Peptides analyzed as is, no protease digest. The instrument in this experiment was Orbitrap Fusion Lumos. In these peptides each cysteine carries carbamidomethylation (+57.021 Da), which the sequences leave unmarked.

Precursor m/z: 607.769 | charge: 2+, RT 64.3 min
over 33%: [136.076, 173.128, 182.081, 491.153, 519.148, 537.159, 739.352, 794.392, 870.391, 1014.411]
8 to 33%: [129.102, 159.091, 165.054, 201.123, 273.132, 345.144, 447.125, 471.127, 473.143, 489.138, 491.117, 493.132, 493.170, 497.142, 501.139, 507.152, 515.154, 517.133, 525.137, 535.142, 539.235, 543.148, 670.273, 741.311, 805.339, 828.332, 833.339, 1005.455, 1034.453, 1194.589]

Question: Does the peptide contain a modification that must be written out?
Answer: No, nothing to report.

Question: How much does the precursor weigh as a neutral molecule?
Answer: Applying (m/z − 1.00728) × 2 yields 1213.523 Da.

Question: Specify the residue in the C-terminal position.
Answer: It is tyrosine (Y).

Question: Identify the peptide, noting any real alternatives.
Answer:
1. SIWSHQMYY [confident]

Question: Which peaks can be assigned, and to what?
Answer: a2 at 173.128, b7 at 870.391, imm Y at 136.076, b6 at 739.352, y7 at 1014.411, y1 at 182.081, y2 at 345.144, b2 at 201.123, WSHQ internal at 539.235, imm W at 159.091, y6 at 828.332

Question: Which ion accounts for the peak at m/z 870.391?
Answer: The signal at m/z 870.391 corresponds to b7, namely the first 7 residues (SIWSHQM), charge 1+.

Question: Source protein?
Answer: Transmembrane 9 superfamily member 2 (TM9SF2, Q99805), residues 545 to 553.

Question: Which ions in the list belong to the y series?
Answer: y1, y2, y6 and y7.